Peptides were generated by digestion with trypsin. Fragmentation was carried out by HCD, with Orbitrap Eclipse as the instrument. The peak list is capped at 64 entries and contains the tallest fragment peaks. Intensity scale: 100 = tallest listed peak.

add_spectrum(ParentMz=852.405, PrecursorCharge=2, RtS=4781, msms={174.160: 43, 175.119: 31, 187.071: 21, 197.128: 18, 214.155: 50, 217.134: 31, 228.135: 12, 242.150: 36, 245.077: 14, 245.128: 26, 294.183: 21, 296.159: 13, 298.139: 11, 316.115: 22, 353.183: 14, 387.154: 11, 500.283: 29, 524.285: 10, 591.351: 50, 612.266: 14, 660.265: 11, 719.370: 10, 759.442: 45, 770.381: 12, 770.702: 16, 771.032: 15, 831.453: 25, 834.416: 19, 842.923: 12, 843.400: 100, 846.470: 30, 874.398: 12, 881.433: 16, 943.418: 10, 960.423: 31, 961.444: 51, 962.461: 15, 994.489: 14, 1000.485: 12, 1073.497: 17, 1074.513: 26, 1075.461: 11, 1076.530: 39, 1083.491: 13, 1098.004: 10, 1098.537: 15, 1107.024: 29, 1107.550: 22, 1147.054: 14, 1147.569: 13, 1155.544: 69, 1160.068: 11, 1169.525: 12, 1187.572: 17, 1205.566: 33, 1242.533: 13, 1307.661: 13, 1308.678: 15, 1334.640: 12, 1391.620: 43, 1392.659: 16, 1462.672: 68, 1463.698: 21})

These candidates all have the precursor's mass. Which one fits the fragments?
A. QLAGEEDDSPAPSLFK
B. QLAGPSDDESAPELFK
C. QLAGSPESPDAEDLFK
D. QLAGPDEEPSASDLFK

Answer: A (QLAGEEDDSPAPSLFK). Tally of matched b and y ions: 9 for A, 4 for B, 5 for C and 4 for D.

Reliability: confident
Annotated peaks: 843.400 parent-18^2, 1462.672 y14, 214.155 a2, 591.351 y5, 759.442 y7, 1391.620 y13, 1076.530 y10, 242.150 b2, 1205.566 y11, 846.470 y8, 316.115 internal GEE, 294.183 y2, 1187.572 y11-18, 353.183 b4-17, 296.159 b3-17, 387.154 internal AGEE